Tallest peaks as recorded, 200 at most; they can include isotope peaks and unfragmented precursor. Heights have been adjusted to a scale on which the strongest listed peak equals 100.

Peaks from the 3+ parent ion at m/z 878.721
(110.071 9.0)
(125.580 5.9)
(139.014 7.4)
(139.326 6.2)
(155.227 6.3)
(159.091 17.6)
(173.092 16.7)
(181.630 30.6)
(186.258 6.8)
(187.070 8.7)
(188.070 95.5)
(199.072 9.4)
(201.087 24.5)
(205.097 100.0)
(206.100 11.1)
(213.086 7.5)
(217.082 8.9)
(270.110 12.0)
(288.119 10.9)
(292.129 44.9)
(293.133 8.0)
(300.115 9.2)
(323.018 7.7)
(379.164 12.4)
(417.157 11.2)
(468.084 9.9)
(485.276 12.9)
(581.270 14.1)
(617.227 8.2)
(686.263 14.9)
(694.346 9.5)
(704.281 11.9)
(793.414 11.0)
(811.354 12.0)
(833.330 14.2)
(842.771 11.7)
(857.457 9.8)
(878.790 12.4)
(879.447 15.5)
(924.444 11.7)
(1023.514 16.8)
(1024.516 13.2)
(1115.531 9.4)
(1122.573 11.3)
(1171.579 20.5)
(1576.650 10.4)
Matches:
1. AESETGEEGPM(+15.99)VTESDIQHIVSSW	probable, 90%
Formula: C110H168N28O45S | Share of listed intensity explained: 49% | Bonds covered: 9 of 23 | Precursor neutral mass: 2633.141 Da | Specificity: one end was not made by the enzyme | Order taken from the database: A1-E2, T5-E7, G9-E14, S15-V21
Fragment assignments: y1+ (205.097), y2+ (292.129), b2+ (201.087), y10+ (1171.579), immonium W (159.091), a2+ (173.092), b7-H2O+ (686.263), b8+ (833.330), y3+ (379.164), b3-H2O+ (270.110), b7+ (704.281), b4+ (417.157), y1+ isotope (206.100), b3+ (288.119), ES-H2O internal (199.072), immonium H (110.071), ES internal (217.082), GE internal (187.070), y2+ isotope (293.133)

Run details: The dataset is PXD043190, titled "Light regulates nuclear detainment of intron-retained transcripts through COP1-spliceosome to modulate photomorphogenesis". Source species: Arabidopsis thaliana. Immunoprecipitation of tagged DCS proteins, on-bead Lys-C/trypsin digestion, StageTip cleanup; Easy-nLC 1200 with a 35 cm C18 column, 75 min gradient; Orbitrap Eclipse DDA with HCD fragmentation and ion-trap MS2. Recorded for this sample: genotype: DCS2 overexpression (YFP tag); treatment: immunoprecipitation bait DCS2 (YFP tag). Digestion: trypsin. Fragmentation method: HCD.